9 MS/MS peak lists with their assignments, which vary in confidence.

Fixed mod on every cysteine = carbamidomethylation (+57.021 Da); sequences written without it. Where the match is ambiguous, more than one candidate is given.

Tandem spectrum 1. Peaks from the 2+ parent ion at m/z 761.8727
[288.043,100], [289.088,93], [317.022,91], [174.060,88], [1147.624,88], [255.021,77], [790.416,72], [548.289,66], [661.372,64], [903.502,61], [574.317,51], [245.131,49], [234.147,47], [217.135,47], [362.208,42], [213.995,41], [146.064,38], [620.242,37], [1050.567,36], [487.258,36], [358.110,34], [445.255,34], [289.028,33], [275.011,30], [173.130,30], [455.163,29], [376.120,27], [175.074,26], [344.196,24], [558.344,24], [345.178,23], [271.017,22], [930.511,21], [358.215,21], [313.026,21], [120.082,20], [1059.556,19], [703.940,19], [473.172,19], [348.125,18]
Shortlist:
1. [+42.0106]-MDSPFLELWQSK	99%
Matched intensity: 66%
Ions assigned:
[288.043,100] "?", [289.088,93] "b2", [317.022,91] "?", [174.060,88] "b1", [1147.624,88] "y9", [255.021,77] "?", [790.416,72] "y6", [548.289,66] "y4", [661.372,64] "y5", [903.502,61] "y7", [574.317,51] "y9++", [245.131,49] "PF internal", [234.147,47] "y2", [217.135,47] "PF-CO internal", [362.208,42] "y3", [213.995,41] "?", [146.064,38] "a1", [620.242,37] "b5", [1050.567,36] "y8", [487.258,36] "PFLE internal", [358.110,34] "b3-H2O", [445.255,34] "?", [289.028,33] "?", [275.011,30] "?", [173.130,30] "?", [455.163,29] "b4-H2O", [376.120,27] "b3", [175.074,26] "?", [344.196,24] "y3-H2O", [558.344,24] "?", [345.178,23] "y3-NH3", [271.017,22] "?", [930.511,21] "?", [358.215,21] "PFL internal", [313.026,21] "?", [120.082,20] "imm(F)", [1059.556,19] "?", [703.940,19] "?", [473.172,19] "b4", [348.125,18] "a3"

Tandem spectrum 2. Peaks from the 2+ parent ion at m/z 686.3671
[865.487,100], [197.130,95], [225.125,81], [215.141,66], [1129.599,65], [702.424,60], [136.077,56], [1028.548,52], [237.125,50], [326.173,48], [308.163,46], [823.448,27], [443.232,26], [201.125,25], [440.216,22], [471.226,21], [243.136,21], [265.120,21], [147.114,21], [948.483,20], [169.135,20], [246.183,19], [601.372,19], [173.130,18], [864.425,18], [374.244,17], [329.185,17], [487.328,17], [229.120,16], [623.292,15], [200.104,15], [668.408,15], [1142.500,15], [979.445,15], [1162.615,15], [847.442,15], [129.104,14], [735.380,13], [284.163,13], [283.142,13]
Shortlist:
1. [+42.0106]-SLTYYTNLQVK	99%
Matched intensity: 60%
Ions assigned:
[865.487,100] "y7", [197.130,95] "?", [225.125,81] "b2-H2O", [215.141,66] "a2", [1129.599,65] "y9", [702.424,60] "y6", [136.077,56] "imm(Y)", [1028.548,52] "y8", [237.125,50] "TY-CO internal", [326.173,48] "b3-H2O", [308.163,46] "?", [823.448,27] "?", [443.232,26] "?", [201.125,25] "?", [440.216,22] "?", [471.226,21] "?", [243.136,21] "b2", [265.120,21] "TY internal", [147.114,21] "y1", [948.483,20] "?", [169.135,20] "?", [246.183,19] "y2", [601.372,19] "y5", [173.130,18] "?", [864.425,18] "?", [374.244,17] "y3", [329.185,17] "TNL internal", [487.328,17] "y4", [229.120,16] "?", [623.292,15] "?", [200.104,15] "?", [668.408,15] "?", [1142.500,15] "?", [979.445,15] "?", [1162.615,15] "?", [847.442,15] "?", [129.104,14] "y1-H2O", [735.380,13] "?", [284.163,13] "?", [283.142,13] "?"

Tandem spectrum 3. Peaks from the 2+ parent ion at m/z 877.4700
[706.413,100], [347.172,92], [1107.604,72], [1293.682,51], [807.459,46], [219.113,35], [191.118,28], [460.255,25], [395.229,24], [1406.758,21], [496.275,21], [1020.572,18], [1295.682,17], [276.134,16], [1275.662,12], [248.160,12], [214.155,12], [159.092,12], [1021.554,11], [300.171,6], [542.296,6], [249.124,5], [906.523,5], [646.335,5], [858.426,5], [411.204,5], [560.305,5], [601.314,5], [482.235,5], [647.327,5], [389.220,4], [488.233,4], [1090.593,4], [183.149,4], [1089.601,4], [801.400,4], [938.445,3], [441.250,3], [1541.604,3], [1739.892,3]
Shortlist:
1. AFQLWSNVTPLTFTK picked at isotope +1	90%
Matched intensity: 86%
Ions assigned:
[706.413,100] "y6", [347.172,92] "b3", [1107.604,72] "y10", [1293.682,51] "y11", [807.459,46] "y7", [219.113,35] "b2", [191.118,28] "a2", [460.255,25] "b4", [395.229,24] "y3", [1406.758,21] "y12", [496.275,21] "y4", [1020.572,18] "y9", [1295.682,17] "?", [276.134,16] "FQ internal", [1275.662,12] "y11-H2O", [248.160,12] "y2", [214.155,12] "?", [159.092,12] "imm(W)", [1021.554,11] "?", [300.171,6] "LW internal", [542.296,6] "?", [249.124,5] "TF internal", [906.523,5] "y8", [646.335,5] "b5", [858.426,5] "?", [411.204,5] "?", [560.305,5] "PLTFT internal", [601.314,5] "?", [482.235,5] "?", [647.327,5] "?", [389.220,4] "FQL internal", [488.233,4] "?", [1090.593,4] "?", [183.149,4] "?", [1089.601,4] "y10-H2O", [801.400,4] "?", [938.445,3] "?", [441.250,3] "?", [1541.604,3] "?", [1739.892,3] "?"

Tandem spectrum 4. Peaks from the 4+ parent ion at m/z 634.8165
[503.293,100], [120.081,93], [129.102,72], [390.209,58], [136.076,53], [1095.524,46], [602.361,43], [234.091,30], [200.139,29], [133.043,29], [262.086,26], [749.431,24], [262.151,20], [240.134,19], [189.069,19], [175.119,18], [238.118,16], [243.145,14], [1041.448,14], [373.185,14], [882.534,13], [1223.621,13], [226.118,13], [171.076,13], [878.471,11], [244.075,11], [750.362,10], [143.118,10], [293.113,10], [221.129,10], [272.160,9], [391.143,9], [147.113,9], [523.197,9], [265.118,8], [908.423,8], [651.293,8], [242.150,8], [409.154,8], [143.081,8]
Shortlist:
1. CTFNKVTGLYEKGCEFVLQSR	99%
Matched intensity: 74%
Ions assigned:
[503.293,100] "y4", [120.081,93] "imm(F)", [129.102,72] "?", [390.209,58] "y3", [136.076,53] "imm(Y)", [1095.524,46] "y9", [602.361,43] "y5", [234.091,30] "a2", [200.139,29] "?", [133.043,29] "a1", [262.086,26] "b2", [749.431,24] "y6", [262.151,20] "y2", [240.134,19] "?", [189.069,19] "?", [175.119,18] "y1", [238.118,16] "?", [243.145,14] "y4-H2O++", [1041.448,14] "?", [373.185,14] "y3-NH3", [882.534,13] "?", [1223.621,13] "y10", [226.118,13] "?", [171.076,13] "?", [878.471,11] "y7", [244.075,11] "b2-H2O", [750.362,10] "b6", [143.118,10] "?", [293.113,10] "YE internal", [221.129,10] "?", [272.160,9] "TGL internal", [391.143,9] "b3-H2O", [147.113,9] "?", [523.197,9] "b4", [265.118,8] "YE-CO internal", [908.423,8] "b8", [651.293,8] "b5", [242.150,8] "LQ internal", [409.154,8] "b3", [143.081,8] "?"

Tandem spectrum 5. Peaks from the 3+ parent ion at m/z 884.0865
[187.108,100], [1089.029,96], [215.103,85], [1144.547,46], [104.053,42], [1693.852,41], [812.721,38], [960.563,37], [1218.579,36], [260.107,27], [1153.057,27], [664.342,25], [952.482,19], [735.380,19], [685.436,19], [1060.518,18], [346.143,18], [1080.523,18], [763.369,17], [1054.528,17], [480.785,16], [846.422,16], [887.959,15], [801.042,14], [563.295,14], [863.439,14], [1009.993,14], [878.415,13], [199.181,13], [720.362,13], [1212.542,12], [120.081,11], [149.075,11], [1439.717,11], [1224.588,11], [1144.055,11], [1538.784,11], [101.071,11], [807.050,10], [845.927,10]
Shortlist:
1. DVMQGTDEHVVCKVQHPN[+0.9840]GNKEK	55%
2. DVMQGTDEHVVCKVQ[+0.9840]HPNGNKEK	20%
3. DVMQGTDEHVVCKVQHPNGN[+0.9840]KEK	15%
Ions assigned (top candidate):
[187.108,100] "a2", [1089.029,96] "y19++", [215.103,85] "b2", [1144.547,46] "y20-NH3++", [104.053,42] "imm(M)", [1693.852,41] "?", [812.721,38] "y21+++", [960.563,37] "?", [1218.579,36] "y21++", [260.107,27] "MQ internal", [1153.057,27] "y20++", [664.342,25] "?", [952.482,19] "y16++", [735.380,19] "?", [685.436,19] "?", [1060.518,18] "y18++", [346.143,18] "b3", [1080.523,18] "y19-NH3++", [763.369,17] "?", [1054.528,17] "?", [480.785,16] "?", [846.422,16] "?", [887.959,15] "y15++", [801.042,14] "?", [563.295,14] "?", [863.439,14] "?", [1009.993,14] "y17++", [878.415,13] "p-NH3+++", [199.181,13] "?", [720.362,13] "y12++", [1212.542,12] "?", [120.081,11] "?", [149.075,11] "?", [1439.717,11] "y12", [1224.588,11] "?", [1144.055,11] "y20-H2O++", [1538.784,11] "y13", [101.071,11] "imm(Q)", [807.050,10] "?", [845.927,10] "?"

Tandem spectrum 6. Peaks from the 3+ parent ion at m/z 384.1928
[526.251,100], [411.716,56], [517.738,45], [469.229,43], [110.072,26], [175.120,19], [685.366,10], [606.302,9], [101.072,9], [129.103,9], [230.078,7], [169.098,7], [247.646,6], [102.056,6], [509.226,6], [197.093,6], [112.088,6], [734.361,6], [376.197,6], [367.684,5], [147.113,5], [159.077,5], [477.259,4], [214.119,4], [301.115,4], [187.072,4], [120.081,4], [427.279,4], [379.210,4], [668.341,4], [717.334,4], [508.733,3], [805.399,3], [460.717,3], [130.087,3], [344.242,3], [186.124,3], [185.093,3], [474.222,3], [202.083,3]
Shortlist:
1. VNDAQEYRR	99%
Matched intensity: 79%
Ions assigned:
[526.251,100] "y8++", [411.716,56] "y6++", [517.738,45] "y8-NH3++", [469.229,43] "y7++", [110.072,26] "?", [175.120,19] "y1", [685.366,10] "?", [606.302,9] "y4-NH3", [101.072,9] "imm(Q)", [129.103,9] "?", [230.078,7] "ND internal", [169.098,7] "?", [247.646,6] "y3++", [102.056,6] "imm(E)", [509.226,6] "?", [197.093,6] "b2-NH3", [112.088,6] "imm(R-NH3)", [734.361,6] "y5-NH3", [376.197,6] "y5++", [367.684,5] "y5-NH3++", [147.113,5] "?", [159.077,5] "DA-CO internal", [477.259,4] "y3-NH3", [214.119,4] "b2", [301.115,4] "NDA internal", [187.072,4] "DA internal", [120.081,4] "?", [427.279,4] "?", [379.210,4] "?", [668.341,4] "?", [717.334,4] "?", [508.733,3] "?", [805.399,3] "y6-NH3", [460.717,3] "y7-NH3++", [130.087,3] "?", [344.242,3] "?", [186.124,3] "a2", [185.093,3] "?", [474.222,3] "?", [202.083,3] "ND-CO internal"

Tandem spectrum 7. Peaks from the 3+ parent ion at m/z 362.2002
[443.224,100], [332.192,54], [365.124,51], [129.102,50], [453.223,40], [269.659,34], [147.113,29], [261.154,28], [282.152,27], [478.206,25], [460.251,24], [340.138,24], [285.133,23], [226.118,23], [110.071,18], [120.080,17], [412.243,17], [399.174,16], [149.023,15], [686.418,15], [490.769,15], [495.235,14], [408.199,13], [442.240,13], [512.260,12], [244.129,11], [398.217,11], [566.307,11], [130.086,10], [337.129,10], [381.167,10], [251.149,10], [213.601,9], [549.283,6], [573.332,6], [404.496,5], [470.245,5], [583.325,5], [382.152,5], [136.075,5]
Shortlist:
1. NFHLIQANK	99%
Matched intensity: 60%
Ions assigned:
[443.224,100] "y4-NH3", [332.192,54] "y3", [365.124,51] "?", [129.102,50] "y1-H2O", [453.223,40] "?", [269.659,34] "?", [147.113,29] "y1", [261.154,28] "y2", [282.152,27] "?", [478.206,25] "?", [460.251,24] "y4", [340.138,24] "?", [285.133,23] "FH internal", [226.118,23] "?", [110.071,18] "imm(H)", [120.080,17] "imm(F)", [412.243,17] "y7++", [399.174,16] "b3", [149.023,15] "?", [686.418,15] "y6", [490.769,15] "?", [495.235,14] "b4-NH3", [408.199,13] "?", [442.240,13] "y4-H2O", [512.260,12] "b4", [244.129,11] "y2-NH3", [398.217,11] "FHL internal", [566.307,11] "?", [130.086,10] "y1-NH3", [337.129,10] "?", [381.167,10] "b3-H2O", [251.149,10] "HL internal", [213.601,9] "?", [549.283,6] "?", [573.332,6] "y5", [404.496,5] "?", [470.245,5] "?", [583.325,5] "?", [382.152,5] "b3-NH3", [136.075,5] "?"

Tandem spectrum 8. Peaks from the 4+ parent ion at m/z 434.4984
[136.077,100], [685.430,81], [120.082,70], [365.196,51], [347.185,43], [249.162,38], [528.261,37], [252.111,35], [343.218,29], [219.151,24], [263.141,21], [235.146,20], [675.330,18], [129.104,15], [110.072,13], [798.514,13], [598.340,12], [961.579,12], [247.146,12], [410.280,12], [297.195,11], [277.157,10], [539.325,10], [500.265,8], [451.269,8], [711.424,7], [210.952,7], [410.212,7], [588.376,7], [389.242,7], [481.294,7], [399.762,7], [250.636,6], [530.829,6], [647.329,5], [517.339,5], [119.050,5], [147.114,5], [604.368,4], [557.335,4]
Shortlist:
1. HNLYFVYLPAKLEK	99%
Matched intensity: 93%
Ions assigned:
[136.077,100] "imm(Y)", [685.430,81] "y6", [120.082,70] "imm(F)", [365.196,51] "b3", [347.185,43] "b3-H2O", [249.162,38] "LY-CO internal", [528.261,37] "b4", [252.111,35] "b2", [343.218,29] "y6++", [219.151,24] "FV-CO internal", [263.141,21] "VY internal", [235.146,20] "VY-CO internal", [675.330,18] "b5", [129.104,15] "y1-H2O", [110.072,13] "imm(H)", [798.514,13] "y7", [598.340,12] "?", [961.579,12] "y8", [247.146,12] "FV internal", [410.280,12] "LPAK internal", [297.195,11] "PAK internal", [277.157,10] "LY internal", [539.325,10] "PAKLE internal", [500.265,8] "a4", [451.269,8] "?", [711.424,7] "?", [210.952,7] "?", [410.212,7] "YFV internal", [588.376,7] "y5", [389.242,7] "y3", [481.294,7] "y8++", [399.762,7] "y7++", [250.636,6] "?", [530.829,6] "y9++", [647.329,5] "?", [517.339,5] "y4", [119.050,5] "?", [147.114,5] "y1", [604.368,4] "y10++", [557.335,4] "?"

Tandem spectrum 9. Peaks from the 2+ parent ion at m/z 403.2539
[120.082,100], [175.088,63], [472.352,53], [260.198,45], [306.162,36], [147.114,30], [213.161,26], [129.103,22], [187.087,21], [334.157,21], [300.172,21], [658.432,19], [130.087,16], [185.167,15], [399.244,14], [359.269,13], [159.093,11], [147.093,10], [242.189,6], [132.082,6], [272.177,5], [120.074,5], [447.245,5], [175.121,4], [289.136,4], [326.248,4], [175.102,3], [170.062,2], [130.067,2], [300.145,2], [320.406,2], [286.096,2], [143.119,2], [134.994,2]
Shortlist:
1. FWLVIK	99%
Matched intensity: 78%
Ions assigned:
[120.082,100] "imm(F)", [175.088,63] "?", [472.352,53] "y4", [260.198,45] "y2", [306.162,36] "a2", [147.114,30] "y1", [213.161,26] "LV internal", [129.103,22] "y1-H2O", [187.087,21] "?", [334.157,21] "b2", [300.172,21] "WL internal", [658.432,19] "y5", [130.087,16] "y1-NH3", [185.167,15] "LV-CO internal", [399.244,14] "WLV internal", [359.269,13] "y3", [159.093,11] "imm(W)", [147.093,10] "?", [242.189,6] "y2-H2O", [132.082,6] "?", [272.177,5] "WL-CO internal", [120.074,5] "?", [447.245,5] "b3", [175.121,4] "?", [289.136,4] "?", [326.248,4] "LVI internal", [175.102,3] "?", [170.062,2] "?", [130.067,2] "?", [300.145,2] "?", [320.406,2] "?", [286.096,2] "?", [143.119,2] "?", [134.994,2] "?"

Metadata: Species: Homo sapiens. Digestion enzyme: trypsin. Fragmentation mode: HCD.